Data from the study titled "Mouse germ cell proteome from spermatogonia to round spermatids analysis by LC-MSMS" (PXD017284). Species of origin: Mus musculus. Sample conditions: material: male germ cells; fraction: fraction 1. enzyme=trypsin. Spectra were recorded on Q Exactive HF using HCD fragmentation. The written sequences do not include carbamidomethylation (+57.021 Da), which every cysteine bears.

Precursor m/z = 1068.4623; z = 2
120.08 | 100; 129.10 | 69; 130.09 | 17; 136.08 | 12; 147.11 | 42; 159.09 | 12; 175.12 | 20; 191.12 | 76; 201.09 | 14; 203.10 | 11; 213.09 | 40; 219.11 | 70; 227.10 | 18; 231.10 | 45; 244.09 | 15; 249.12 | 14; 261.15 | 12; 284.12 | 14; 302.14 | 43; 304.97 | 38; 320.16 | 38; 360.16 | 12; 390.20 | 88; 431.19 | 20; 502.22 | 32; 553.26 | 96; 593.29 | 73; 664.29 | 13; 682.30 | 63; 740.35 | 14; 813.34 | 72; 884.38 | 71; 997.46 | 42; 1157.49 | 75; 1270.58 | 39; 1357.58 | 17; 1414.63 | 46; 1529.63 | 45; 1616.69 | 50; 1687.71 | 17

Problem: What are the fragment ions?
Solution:
147.11	y1 +K
390.20	y4 +GGE
553.26	y5 +Y
682.30	y6 +E
813.34	y7 +M
884.38	y8 +A
997.46	y9 +L
1157.49	y10 +C
1270.58	y11 +L
1414.63	y13 +GS
1616.69	y15 +SD
1687.71	y16 +A
219.11	b2 +AF
320.16	b3 +T
129.10	y1-H2O
130.09	y1-NH3
664.29	y6-H2O
431.19	b4-H2O
502.22	b5-H2O
191.12	a2
201.09	int. EA
203.10	int. TE-CO
213.09	int. TE-H2O
231.10	int. TE
244.09	int. GGE
249.12	int. FT
120.08	immonium F
136.08	immonium Y

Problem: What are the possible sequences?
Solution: AFTEASDGSLCLAMEYGGEK, near certain

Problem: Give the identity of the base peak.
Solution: m/z 120.08 represents immonium F, namely the immonium ion of phenylalanine.

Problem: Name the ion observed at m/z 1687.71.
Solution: m/z 1687.71 is due to y16, that is, the last 16 residues (ASDGSLCLAMEYGGEK), charge 1+.